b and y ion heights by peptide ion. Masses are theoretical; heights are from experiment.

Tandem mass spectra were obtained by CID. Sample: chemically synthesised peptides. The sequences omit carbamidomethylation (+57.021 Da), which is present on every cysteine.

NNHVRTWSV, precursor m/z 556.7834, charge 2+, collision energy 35
(205.118,6%) <y2> / (229.093,7%) <b2> / (311.164,1%) <b5^2> / (361.688,3%) <b6^2> /
(366.152,15%) <b3> / (374.211,2%) <y6^2> / (391.198,3%) <y3> / (442.741,100%) <y7^2> /
(454.728,42%) <b7^2> / (465.220,19%) <b4> / (492.245,3%) <y4> / (498.244,49%) <b8^2> /
(499.762,18%) <y8^2> / (621.322,10%) <b5> / (648.346,44%) <y5> / (722.369,9%) <b6> /
(747.415,40%) <y6> / (884.474,29%) <y7> / (908.449,10%) <b7>

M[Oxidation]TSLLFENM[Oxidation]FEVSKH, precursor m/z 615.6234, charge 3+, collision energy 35
(249.090,16%) <b2> / (373.695,5%) <y6^2> / (447.213,11%) <y7^2> / (504.234,21%) <y8^2> /
(562.291,21%) <b5> / (568.756,26%) <y9^2> / (599.315,11%) <y5> / (642.290,63%) <y10^2> /
(698.832,68%) <y11^2> / (746.383,5%) <y6> / (755.374,53%) <y12^2> / (798.890,100%) <y13^2> /
(845.397,11%) <b14^2> / (849.414,16%) <y14^2>

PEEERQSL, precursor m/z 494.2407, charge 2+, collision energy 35
(219.134,5%) <y2> / (227.103,30%) <b2> / (321.148,2%) <b5^2> / (347.193,2%) <y3> /
(356.145,12%) <b3> / (385.177,11%) <b6^2> / (428.693,58%) <b7^2> / (485.188,100%) <b4> /
(503.294,13%) <y4> / (632.336,22%) <y5> / (641.289,6%) <b5> / (761.379,91%) <y6> /
(769.348,9%) <b6> / (856.380,3%) <b7> / (890.421,25%) <y7>